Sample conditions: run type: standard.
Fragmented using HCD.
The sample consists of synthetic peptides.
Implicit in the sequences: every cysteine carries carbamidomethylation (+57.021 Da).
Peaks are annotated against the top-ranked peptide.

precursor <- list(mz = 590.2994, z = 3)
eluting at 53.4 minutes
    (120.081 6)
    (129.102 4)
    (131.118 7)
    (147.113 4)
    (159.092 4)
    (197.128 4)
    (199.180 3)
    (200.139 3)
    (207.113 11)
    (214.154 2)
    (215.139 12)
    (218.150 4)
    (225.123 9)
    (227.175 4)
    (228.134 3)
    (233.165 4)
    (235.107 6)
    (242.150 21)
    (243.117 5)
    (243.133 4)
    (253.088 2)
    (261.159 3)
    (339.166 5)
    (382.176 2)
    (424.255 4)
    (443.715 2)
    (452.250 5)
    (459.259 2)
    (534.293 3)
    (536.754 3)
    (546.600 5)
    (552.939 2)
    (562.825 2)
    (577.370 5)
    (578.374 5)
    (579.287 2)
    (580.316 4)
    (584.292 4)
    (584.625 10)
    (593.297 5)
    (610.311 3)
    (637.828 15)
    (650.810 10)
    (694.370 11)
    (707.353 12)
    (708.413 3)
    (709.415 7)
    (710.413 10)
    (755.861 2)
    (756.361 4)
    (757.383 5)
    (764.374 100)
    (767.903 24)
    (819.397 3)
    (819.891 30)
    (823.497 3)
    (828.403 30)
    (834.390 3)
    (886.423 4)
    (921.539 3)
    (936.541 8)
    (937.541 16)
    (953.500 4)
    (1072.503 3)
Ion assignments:
147.113 y1 +K
610.311 y4 +FCR
757.383 y5 +F
886.423 y6 +E
443.715 y6++
1072.503 y7 +W
536.754 y7++
593.297 y8++ +L
650.810 y9++ +D
707.353 y10++ +L
764.374 y11++ +N
828.403 y12++ +Q
242.150 b2 +IQ
129.102 y1-H2O
755.861 y11-NH3++
819.397 y12-H2O++
819.891 y12-NH3++
225.123 b2-NH3
339.166 b3-NH3
452.250 b4-NH3
214.154 a2
584.292 parent-H2O+++
584.625 parent-NH3+++
200.139 internal NL-CO
228.134 internal NL
120.081 imm(F)
159.092 imm(W)
756.361 y11-NH3++ M+1
Leading candidate: IQNLDLWEFFCRK, probability 99%
Modified residues: only the fixed ones; Chemical formula: C82H121N21O21S; Stretches of unproven order: F10-R12